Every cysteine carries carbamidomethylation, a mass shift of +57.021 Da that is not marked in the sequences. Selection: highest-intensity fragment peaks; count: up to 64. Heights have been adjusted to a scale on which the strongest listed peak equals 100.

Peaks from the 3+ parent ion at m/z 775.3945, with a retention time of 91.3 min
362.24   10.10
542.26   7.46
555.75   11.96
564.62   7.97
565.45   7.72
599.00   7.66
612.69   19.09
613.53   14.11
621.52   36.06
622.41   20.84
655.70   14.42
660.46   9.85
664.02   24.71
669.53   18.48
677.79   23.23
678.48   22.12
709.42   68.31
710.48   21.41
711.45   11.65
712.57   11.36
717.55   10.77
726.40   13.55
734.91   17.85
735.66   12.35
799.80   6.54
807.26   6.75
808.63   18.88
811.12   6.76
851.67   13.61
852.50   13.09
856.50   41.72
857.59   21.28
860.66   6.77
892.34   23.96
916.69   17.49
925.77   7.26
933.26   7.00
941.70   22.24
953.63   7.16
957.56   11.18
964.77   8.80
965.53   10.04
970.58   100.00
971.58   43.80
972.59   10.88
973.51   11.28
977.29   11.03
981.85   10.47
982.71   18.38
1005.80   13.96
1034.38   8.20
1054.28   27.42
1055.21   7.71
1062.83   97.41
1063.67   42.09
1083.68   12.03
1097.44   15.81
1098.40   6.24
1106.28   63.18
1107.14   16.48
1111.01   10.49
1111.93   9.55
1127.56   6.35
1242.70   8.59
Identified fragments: 362.24 -> y(3), 709.42 -> y(6), 856.50 -> y(7), 970.58 -> y(8), 1083.68 -> y(9), 892.34 -> y(15)++, 941.70 -> y(16)++, 977.29 -> y(17)++, 1005.80 -> y(18)++, 1034.38 -> y(19)++, 1062.83 -> y(20)++, 1106.28 -> y(21)++, 542.26 -> b(7), 957.56 -> b(10), 1127.56 -> b(12), 564.62 -> b(12)++, 621.52 -> b(13)++, 677.79 -> b(14)++, 734.91 -> b(15)++, 808.63 -> b(16)++, 925.77 -> b(18)++, 953.63 -> y(8)-NH3, 916.69 -> b(18)-H2O++, 710.48 -> y(6) isotope, 857.59 -> y(7) isotope, 971.58 -> y(8) isotope
Rank 1: LSGGGAVYHDLGNINFSFISQK
Estimated confidence: 0.99
PTMs: none
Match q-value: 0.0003
Protein's organism: Mesomycoplasma hyopneumoniae

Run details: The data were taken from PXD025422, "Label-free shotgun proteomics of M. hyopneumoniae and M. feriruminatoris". Species listed for the study: Mesomycoplasma hyopneumoniae 232 and Mycoplasma feriruminatoris. The proteins had been digested by trypsin. The instrument in this experiment was LTQ Orbitrap Velos; ions were fragmented by CID. Fragments were measured at unit resolution, so match them within 0.5 m/z.